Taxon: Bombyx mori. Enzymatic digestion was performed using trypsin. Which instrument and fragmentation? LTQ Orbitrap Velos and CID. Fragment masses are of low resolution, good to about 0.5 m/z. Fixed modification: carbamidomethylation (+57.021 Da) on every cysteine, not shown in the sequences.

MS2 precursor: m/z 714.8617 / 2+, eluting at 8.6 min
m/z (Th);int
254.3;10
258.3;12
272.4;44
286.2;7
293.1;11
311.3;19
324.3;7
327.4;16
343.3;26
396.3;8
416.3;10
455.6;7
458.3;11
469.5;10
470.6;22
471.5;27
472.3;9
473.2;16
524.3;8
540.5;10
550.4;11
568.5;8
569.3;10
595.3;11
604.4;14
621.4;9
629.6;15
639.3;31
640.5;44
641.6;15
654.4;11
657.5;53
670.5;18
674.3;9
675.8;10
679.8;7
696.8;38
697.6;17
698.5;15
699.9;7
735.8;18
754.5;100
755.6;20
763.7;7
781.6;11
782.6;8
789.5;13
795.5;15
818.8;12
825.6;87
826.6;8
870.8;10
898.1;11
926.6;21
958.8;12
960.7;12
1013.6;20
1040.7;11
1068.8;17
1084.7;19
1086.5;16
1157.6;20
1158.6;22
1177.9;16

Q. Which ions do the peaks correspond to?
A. 754.5 (y7), 825.6 (y8), 657.5 (b8-H2O), 272.4 (y2), 640.5 (y6), 343.3 (y3), 926.6 (y9), 1013.6 (y10), 755.6 (y7 iso1), 1157.6 (b13), 1084.7 (y11), 327.4 (b4-H2O), 1086.5 (b12), 641.6 (y6 iso1), 604.4 (b7), 789.5 (b9), 416.3 (b5), 254.3 (y2-H2O), 472.3 (y4), 826.6 (y8 iso1), 679.8 (y14++)

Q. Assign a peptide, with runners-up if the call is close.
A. ASSVASTANPAEAPR
Confidence: near certain